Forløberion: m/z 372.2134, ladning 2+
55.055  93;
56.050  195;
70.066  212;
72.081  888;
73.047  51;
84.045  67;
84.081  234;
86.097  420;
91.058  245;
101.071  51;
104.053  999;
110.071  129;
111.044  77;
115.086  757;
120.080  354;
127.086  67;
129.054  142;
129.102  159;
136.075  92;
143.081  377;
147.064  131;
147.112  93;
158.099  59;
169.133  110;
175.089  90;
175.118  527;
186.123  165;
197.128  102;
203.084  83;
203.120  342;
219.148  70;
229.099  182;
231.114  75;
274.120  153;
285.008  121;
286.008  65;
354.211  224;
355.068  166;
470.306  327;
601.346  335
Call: AAMVPVR, moderate
Measured neutral mass: 742.412 Da
Interpreted peaks: Imm-P = 70.066, Imm-V = 72.081, Imm-M = 104.053, a2 = 115.086, b2 = 143.081, VP-CO internal = 169.133, AM-CO internal = 175.089, y1 = 175.118, VP internal = 197.128, AM internal = 203.084, MV-CO internal = 203.120, MV internal = 231.114, b3 = 274.120, y3-NH3 = 354.211, y4 = 470.306, y5 = 601.346

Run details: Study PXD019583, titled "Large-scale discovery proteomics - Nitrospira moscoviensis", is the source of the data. Species: Nitrospira moscoviensis. The sample: run type: fraction series; strain: M-1; genome: NZ_CP011801.1; material: cells; medium: NOB mineral salts medium with nitrite; setting: membrane bioreactor, steady state; extract: soluble protein fraction, high pH reversed-phase fractionated; fraction: high pH fraction 3. Digestion was done with trypsin. MS used: Q Exactive.